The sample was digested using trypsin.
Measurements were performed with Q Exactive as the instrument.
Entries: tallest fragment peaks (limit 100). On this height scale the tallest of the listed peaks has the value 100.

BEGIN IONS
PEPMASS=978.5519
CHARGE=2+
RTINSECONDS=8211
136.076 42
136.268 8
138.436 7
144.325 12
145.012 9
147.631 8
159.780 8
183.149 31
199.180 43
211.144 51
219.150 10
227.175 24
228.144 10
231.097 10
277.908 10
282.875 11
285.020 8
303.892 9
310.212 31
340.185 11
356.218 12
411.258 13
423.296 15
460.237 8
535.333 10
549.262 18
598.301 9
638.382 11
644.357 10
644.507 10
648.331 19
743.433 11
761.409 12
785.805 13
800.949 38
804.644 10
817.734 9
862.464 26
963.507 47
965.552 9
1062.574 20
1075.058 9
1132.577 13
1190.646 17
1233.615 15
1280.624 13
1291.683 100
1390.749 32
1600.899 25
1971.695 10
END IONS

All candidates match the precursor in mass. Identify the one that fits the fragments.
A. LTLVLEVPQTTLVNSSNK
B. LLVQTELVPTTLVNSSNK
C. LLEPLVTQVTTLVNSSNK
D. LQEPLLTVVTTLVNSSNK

The answer is C.

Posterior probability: 0.99
Ion assignments: 549.26 -> y5 | 648.33 -> y6 | 761.41 -> y7 | 862.46 -> y8 | 963.51 -> y9 | 1062.57 -> y10 | 1190.65 -> y11 | 1291.68 -> y12 | 1390.75 -> y13 | 1600.90 -> y15 | 800.95 -> y15^2 | 227.18 -> b2 | 356.22 -> b3 | 199.18 -> a2 | 183.15 -> internal-PL-CO | 211.14 -> internal-PL | 310.21 -> internal-PLV | 340.19 -> internal-LEP | 411.26 -> internal-PLVT